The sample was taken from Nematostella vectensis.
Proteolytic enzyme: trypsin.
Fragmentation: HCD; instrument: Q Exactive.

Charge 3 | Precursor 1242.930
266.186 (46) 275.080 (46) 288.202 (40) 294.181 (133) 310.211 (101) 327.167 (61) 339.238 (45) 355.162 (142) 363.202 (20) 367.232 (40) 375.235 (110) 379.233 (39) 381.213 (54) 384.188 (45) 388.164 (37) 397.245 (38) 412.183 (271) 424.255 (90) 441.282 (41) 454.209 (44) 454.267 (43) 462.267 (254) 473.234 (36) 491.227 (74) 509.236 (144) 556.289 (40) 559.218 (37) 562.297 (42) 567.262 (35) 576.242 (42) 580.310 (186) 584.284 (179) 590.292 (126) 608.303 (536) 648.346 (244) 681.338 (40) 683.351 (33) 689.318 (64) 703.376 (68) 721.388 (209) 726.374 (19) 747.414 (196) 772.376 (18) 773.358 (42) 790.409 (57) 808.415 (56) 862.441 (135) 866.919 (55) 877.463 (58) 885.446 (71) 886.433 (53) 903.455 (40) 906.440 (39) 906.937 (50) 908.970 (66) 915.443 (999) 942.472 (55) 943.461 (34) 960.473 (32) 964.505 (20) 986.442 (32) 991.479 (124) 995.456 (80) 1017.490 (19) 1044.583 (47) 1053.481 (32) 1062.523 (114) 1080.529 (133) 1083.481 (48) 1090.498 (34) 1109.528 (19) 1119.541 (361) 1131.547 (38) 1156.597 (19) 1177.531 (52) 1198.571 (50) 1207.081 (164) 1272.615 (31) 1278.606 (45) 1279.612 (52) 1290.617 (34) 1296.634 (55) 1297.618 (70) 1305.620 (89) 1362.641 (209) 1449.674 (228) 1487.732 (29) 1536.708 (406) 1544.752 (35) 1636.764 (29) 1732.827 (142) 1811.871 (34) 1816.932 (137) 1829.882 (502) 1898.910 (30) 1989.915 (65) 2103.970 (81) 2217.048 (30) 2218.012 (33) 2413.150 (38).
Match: SN[-17.0265]GLGPVLSGNTSFPVINC[+57.0215]PPVSSGWGAEDVWSSLR (0.70)
Measured neutral mass: 3725.768 Da
What each peak is: {"915.443": "y17++", "608.303": "b7", "1829.882": "y17", "1536.708": "y14", "1119.541": "y10", "412.183": "b5", "462.267": "y4", "648.346": "y5", "1449.674": "y13", "721.388": "b8", "1362.641": "y12", "747.414": "y6", "580.310": "a7", "584.284": "PVINC[+57.0215] internal", "1207.081": "y22++", "509.236": "b6", "1732.827": "y16", "355.162": "b4", "862.441": "y7", "294.181": "PPV internal", "1080.529": "b12", "590.292": "b7-H2O", "991.479": "y8", "1062.523": "y9", "375.235": "y3", "310.211": "PVL internal", "424.255": "PVIN internal", "1305.620": "y11", "2103.970": "y19", "995.456": "y18++", "491.227": "b6-H2O", "703.376": "b8-H2O", "1989.915": "y18", "327.167": "a4", "790.409": "b9-H2O", "808.415": "b9", "866.919": "y16++", "381.213": "PPVS internal", "906.937": "y17-NH3++", "1198.571": "y22-NH3++", "275.080": "NC[+57.0215] internal", "384.188": "a5", "454.209": "C[+57.0215]PPV internal", "454.267": "PVLSG internal", "681.338": "PVINC[+57.0215]P internal", "288.202": "y2", "367.232": "LGPV internal", "906.440": "y17-H2O++", "2413.150": "y22", "397.245": "PVLS internal", "388.164": "INC[+57.0215] internal", "1811.871": "y17-H2O", "2217.048": "y20"}